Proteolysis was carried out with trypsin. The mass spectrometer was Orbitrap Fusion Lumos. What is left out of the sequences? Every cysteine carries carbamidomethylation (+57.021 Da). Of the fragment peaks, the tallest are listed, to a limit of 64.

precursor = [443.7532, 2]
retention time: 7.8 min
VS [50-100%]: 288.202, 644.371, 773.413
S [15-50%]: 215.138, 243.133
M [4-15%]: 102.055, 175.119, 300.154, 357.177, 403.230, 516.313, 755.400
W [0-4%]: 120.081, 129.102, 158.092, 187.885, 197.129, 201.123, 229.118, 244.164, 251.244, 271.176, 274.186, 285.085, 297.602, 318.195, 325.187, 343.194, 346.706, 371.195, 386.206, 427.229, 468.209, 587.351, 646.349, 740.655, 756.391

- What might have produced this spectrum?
  IEGAIDIR (99%)

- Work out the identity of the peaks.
  m/z 102.06: immonium E
m/z 158.09: y_1-NH3
m/z 175.12: y_1
m/z 201.12: internal ID-CO
m/z 215.14: a_2
m/z 229.12: internal ID
m/z 243.13: b_2
m/z 271.18: y_2-NH3
m/z 288.20: y_2
m/z 300.15: b_3
m/z 343.19: a_4
m/z 357.18: internal GAID
m/z 371.20: b_4
m/z 386.21: y_3-NH3
m/z 403.23: y_3
m/z 516.31: y_4
m/z 587.35: y_5
m/z 644.37: y_6
m/z 755.40: y_7-H2O
m/z 756.39: y_7-NH3
m/z 773.41: y_7

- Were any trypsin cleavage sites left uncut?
  No missed cleavages.

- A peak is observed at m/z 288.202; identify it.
  m/z 288.202 represents y_2, namely the last 2 residues (IR), charge 1+.

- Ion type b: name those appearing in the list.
  b2, b3 and b4.

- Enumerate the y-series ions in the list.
  y1, y2, y3, y4, y5, y6 and y7.